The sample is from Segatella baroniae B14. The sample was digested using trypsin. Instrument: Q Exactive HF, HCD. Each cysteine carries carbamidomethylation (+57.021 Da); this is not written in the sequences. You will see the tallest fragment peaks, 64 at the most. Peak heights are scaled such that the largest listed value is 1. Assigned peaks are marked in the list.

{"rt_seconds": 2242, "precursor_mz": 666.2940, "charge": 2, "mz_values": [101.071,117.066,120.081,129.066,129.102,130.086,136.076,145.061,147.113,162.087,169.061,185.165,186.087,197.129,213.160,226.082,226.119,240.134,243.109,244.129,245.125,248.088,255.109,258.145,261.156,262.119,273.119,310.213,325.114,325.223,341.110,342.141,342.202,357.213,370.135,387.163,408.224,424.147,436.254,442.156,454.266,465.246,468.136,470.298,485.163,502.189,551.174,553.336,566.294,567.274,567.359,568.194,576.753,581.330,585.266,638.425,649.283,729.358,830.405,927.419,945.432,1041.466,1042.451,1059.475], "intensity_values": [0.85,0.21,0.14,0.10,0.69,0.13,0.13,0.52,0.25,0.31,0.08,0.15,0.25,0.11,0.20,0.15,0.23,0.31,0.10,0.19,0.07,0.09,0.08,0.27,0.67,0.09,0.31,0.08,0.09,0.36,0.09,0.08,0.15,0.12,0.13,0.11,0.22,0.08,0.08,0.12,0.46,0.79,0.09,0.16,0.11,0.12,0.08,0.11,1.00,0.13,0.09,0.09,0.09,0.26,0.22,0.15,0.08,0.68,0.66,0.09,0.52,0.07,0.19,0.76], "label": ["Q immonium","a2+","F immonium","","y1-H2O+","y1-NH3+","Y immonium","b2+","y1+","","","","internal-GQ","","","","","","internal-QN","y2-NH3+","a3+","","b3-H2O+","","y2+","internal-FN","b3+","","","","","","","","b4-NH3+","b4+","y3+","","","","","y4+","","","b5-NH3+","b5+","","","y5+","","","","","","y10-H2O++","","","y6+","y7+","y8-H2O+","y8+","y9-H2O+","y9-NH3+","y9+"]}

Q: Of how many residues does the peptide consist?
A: 12 residues in total.

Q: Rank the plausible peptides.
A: SGQNDTYTGFNK (99%)